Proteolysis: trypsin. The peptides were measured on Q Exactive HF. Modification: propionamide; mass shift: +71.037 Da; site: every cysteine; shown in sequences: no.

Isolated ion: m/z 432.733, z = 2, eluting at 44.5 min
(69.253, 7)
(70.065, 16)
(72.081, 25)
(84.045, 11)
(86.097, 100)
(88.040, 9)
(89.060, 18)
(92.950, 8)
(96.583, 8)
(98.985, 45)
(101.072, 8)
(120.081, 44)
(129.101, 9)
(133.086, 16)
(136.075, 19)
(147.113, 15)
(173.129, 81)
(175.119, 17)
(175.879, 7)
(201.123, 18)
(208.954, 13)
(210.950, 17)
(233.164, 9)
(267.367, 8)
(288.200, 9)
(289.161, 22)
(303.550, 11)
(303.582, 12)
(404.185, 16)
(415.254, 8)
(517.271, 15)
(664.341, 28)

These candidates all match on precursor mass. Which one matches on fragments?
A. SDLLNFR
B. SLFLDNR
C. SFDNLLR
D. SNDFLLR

B fits best. Matched b and y ions per candidate: 1 for A, 6 for B, 2 for C and 2 for D.

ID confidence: almost certain
Peak identities:
86.10	L/I immonium
88.04	D immonium
120.08	F immonium
173.13	a2
175.12	y1
201.12	b2
289.16	y2
404.19	y3
517.27	y4
664.34	y5